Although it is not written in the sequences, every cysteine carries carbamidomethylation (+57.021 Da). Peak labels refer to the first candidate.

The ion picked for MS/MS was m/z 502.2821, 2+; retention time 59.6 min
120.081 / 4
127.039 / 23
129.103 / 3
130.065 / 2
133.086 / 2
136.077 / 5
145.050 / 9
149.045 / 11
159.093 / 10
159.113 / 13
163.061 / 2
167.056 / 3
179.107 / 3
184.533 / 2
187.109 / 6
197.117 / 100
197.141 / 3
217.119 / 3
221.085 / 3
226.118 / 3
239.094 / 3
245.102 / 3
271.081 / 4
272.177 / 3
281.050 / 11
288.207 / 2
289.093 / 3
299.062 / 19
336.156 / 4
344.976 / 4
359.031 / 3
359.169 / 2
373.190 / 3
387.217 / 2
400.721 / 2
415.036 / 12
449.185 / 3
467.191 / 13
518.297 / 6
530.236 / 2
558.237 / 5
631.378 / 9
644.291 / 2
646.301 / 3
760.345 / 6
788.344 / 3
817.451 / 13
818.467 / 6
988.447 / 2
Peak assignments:
| m/z | ion |
|---|---|
| 288.207 | y2 |
| 518.297 | y4 |
| 631.378 | y5 |
| 817.451 | y6 |
| 187.109 | b2 |
| 373.190 | b3 |
| 400.721 | y6-NH3 2+ |
| 159.113 | a2 |
| 159.093 | immonium W |
Candidate: SVWLTEIR
ID confidence: 55%
Precursor neutral mass: 1002.550 Da

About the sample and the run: Organisms in this study: Lathyrus oleraceus and Aspergillus oryzae RIB40. Sample details: material: aqueous extract of colonized pea; time: 7 days; medium: whole yellow pea (solid-state fermentation). Proteins were subjected to digestion with trypsin. Measured on Orbitrap Exploris 480.